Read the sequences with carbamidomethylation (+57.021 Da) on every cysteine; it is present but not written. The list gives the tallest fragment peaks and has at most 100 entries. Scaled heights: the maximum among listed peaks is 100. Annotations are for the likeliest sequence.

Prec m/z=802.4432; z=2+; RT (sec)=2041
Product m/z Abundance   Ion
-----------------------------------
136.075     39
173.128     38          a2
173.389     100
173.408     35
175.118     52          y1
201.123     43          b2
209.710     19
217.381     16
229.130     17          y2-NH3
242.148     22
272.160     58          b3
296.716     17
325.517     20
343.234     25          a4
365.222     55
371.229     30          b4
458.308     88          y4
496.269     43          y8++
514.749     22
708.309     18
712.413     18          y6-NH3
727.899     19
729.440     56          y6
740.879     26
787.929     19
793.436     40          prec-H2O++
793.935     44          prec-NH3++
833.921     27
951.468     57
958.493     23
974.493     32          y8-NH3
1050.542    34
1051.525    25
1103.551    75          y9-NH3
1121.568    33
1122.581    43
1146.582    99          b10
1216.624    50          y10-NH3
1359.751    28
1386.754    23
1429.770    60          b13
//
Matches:
- SLAVIEFN(+0.98)RDIVAR: 99%
Formula: C71H118N20O22; Monoisotopic mass: 1602.8730 Da; Intensity explained: 55%; Bond coverage: 7 of 13; Source protein: Small ribosomal subunit protein uS4 (rpsD, A0A0D8FYR5); Protein's organism: Ferrimicrobium acidiphilum; Residues the ladder does not order: S1-L2, I5-E6, F7-N8, R9-D10, I11-A13

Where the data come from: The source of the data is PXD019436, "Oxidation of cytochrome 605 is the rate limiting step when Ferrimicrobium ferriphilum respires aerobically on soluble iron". The biological material was derived from Ferrimicrobium acidiphilum DSM 19497. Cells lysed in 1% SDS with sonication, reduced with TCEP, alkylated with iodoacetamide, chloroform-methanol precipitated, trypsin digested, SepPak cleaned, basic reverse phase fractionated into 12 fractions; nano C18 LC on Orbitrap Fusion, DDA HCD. The sample: run type: fraction series; strain: DSM 19497; material: cells; fraction: basic reverse phase fraction 10. Digestion: trypsin. Setup: Orbitrap Fusion, HCD.